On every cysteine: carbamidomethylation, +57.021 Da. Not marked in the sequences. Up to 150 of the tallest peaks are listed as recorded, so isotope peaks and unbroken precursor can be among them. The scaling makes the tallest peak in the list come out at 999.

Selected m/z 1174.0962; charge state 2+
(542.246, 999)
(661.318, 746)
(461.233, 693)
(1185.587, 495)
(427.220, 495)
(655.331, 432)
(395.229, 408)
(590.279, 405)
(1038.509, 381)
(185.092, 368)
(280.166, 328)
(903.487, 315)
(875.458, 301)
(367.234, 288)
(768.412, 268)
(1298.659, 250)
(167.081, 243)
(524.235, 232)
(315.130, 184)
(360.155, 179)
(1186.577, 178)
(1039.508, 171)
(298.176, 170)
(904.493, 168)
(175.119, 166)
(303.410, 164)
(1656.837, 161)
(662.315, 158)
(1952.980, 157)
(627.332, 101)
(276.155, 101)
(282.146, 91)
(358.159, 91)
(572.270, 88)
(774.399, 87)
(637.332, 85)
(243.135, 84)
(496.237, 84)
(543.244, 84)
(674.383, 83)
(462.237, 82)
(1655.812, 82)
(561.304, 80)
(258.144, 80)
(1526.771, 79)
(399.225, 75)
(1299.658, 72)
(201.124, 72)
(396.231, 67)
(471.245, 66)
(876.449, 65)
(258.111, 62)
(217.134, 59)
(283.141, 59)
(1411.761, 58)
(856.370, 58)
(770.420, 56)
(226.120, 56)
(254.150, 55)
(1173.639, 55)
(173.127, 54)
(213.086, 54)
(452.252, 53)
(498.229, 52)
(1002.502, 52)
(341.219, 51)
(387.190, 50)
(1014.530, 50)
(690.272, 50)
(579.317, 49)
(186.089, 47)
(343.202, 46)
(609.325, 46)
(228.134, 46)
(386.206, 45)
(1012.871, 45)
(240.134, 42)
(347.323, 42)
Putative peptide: (-17.03)-QGLLPSLEDLLFYTIAEGQEK
Confidence: 0.99
Chemical formula: C108H167N23O35 | Calculated monoisotopic mass: 2346.1995 Da | Matched intensity: 75% | Protein match: glutaminase (GLS, A0ABI7ZHV7) | Protein positions: 136-156 | Order not shown by the fragments: Q1-L3, P5-S6, G18-Q19, E20-K21
Peak labels: 167.081: internal PS-H2O; 173.127: internal SL-CO; 185.092: internal PS; 186.089: internal GQ; 201.124: internal SL; 243.135: internal LE; 254.150: a_3; 258.111: internal QE; 258.144: y_2-H2O; 276.155: y_2; 280.166: internal LPS-H2O; 282.146: b_3; 298.176: internal LPS; 315.130: internal EGQ; 358.159: internal LED; 367.234: a_4; 386.206: y_3-H2O; 387.190: y_3-NH3; 395.229: b_4; 396.231: b_4 13C; 427.220: internal PSLE; 461.233: y_4; 462.237: y_4 13C; 471.245: internal LEDL; 542.246: internal PSLED; 561.304: b_6-H2O; 572.270: y_5-H2O; 579.317: b_6; 590.279: y_5; 655.331: internal PSLEDL; 661.318: y_6; 662.315: y_6 13C; 674.383: b_7-H2O; 774.399: y_7; 875.458: y_8; 876.449: y_15-NH3^2; 1038.509: y_9; 1039.508: y_9 13C; 1185.587: y_10; 1298.659: y_11; 1299.658: y_11 13C; 1411.761: y_12; 1526.771: y_13; 1655.812: y_14; 1952.980: y_17

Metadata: Derived from Felis catus. Conditions of this sample: material: brain tissue; health: healthy. Proteins were cut into peptides with trypsin. Acquisition: HCD on Q Exactive HF.